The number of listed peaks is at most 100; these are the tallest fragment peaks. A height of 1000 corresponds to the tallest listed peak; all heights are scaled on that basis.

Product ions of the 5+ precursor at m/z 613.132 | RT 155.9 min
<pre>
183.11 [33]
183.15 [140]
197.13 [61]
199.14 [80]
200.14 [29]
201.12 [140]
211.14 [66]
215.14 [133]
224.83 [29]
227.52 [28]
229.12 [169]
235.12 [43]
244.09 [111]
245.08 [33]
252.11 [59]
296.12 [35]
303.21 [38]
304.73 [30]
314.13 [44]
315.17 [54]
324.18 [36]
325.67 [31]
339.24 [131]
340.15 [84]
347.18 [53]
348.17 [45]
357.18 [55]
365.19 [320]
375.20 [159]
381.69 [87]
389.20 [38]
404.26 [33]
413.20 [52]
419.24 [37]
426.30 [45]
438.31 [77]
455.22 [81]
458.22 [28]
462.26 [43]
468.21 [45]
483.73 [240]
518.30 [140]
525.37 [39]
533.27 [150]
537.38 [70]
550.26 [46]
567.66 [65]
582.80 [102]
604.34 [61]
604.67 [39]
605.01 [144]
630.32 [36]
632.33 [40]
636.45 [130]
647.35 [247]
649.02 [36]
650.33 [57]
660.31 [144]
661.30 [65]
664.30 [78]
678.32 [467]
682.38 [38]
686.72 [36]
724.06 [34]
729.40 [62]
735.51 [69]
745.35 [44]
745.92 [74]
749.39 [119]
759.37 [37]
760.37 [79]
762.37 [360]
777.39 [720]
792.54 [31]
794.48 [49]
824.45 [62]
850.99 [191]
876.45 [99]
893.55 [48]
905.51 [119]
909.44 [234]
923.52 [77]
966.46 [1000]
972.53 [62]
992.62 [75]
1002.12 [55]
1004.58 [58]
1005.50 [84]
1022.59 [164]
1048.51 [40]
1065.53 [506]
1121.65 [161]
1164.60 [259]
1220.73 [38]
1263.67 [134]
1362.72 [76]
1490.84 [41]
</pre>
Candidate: INHPSEVVELDQPIKVVVVGFDENTKR - near certain
Chemical formula: C136H221N37O43
Calculated monoisotopic mass: 3060.6244 Da
Cleavages seen: 18 of 26
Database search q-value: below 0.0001
Observed mass: 3060.624 Da
Order taken from the database: I1-H3, P4-E6, D11-Q12, P13-I14, K15-V16, K26-R27
Fragment ions: {"183.15": "PI-CO internal", "199.14": "VV internal", "200.14": "a2", "201.12": "EV-CO internal", "211.14": "PI internal", "229.12": "EV internal", "235.12": "HP internal", "244.09": "DQ internal", "245.08": "DE internal", "252.11": "NH internal", "296.12": "PSE-H2O internal", "303.21": "y2", "314.13": "PSE internal", "315.17": "y5-H2O(2+)", "324.18": "y5(2+)", "339.24": "PIK internal", "347.18": "b3-H2O", "348.17": "b3-NH3", "357.18": "LDQ internal", "365.19": "b3", "381.69": "y6(2+)", "389.20": "b7(2+)", "404.26": "y3", "413.20": "PSEV internal", "426.30": "KVVV internal", "438.31": "PIKV internal", "455.22": "y7(2+)", "483.73": "y8(2+)", "518.30": "y4", "533.27": "y9(2+)", "537.38": "PIKVV internal", "567.66": "y15(3+)", "582.80": "y10(2+)", "630.32": "y5-NH3", "632.33": "y11(2+)", "636.45": "PIKVVV internal", "647.35": "y5", "650.33": "a6", "660.31": "b6-H2O", "678.32": "b6", "729.40": "y19(3+)", "745.35": "y6-NH3", "745.92": "y13(2+)", "749.39": "a7", "759.37": "b7-H2O", "760.37": "b7-NH3", "762.37": "y6", "777.39": "b7", "850.99": "y15(2+)", "876.45": "b8", "909.44": "y7", "966.46": "y8", "972.53": "y17(2+)", "1005.50": "b9", "1048.51": "y9-NH3", "1065.53": "y9", "1164.60": "y10", "1263.67": "y11", "1490.84": "y13"}

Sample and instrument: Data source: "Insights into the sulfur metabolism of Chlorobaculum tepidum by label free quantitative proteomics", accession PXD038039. Source organism: Chlorobaculum tepidum TLS. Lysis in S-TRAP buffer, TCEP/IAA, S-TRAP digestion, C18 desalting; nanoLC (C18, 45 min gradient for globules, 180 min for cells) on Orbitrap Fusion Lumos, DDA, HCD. Protease used: trypsin. Fragment ions were generated by HCD.